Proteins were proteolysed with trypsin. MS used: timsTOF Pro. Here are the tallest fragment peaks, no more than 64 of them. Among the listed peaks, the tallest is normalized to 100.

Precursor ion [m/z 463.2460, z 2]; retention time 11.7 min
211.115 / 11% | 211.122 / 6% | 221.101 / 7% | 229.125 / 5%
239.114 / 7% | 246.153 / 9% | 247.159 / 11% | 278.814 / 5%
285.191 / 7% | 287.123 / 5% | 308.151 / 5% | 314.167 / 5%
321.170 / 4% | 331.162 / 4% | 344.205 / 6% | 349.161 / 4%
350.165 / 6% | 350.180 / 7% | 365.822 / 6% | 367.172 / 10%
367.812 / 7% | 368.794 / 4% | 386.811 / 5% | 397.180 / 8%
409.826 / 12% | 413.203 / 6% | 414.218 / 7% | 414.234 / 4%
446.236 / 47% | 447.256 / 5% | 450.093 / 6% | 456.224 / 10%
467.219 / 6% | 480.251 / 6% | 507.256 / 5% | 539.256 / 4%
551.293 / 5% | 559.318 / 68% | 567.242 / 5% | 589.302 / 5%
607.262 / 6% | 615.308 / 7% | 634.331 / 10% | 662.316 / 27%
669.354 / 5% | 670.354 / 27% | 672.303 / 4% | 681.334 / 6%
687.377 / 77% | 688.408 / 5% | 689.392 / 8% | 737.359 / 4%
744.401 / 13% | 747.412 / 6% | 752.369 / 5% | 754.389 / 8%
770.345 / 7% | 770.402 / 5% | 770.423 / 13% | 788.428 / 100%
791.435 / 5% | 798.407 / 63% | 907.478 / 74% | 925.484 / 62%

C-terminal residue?
It is arginine (R).

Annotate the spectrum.
y2 +AR: 246.153
y4 +AE: 446.236
y5 +I: 559.318
y6 +Q: 687.377
y7 +T: 788.428
b2 +HT: 239.114
b3 +Q: 367.172
b4 +I: 480.251
b5 +A: 551.293
y6-NH3: 670.354
y7-H2O: 770.423
b2-H2O: 221.101
b3-H2O: 349.161
b6-H2O: 662.316
a2: 211.122
prec: 925.484
internal TQIA: 414.234

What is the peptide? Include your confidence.
HTQIAEAR (prob. 0.99)

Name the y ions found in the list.
y2, y4, y5, y6 and y7.

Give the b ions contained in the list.
b2, b3, b4 and b5.

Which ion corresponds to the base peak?
At m/z 788.428: y7, corresponding to the last 7 residues (TQIAEAR), charge 1+.

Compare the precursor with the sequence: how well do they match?
m/z (calc) = 463.2461; error = -0.3 ppm.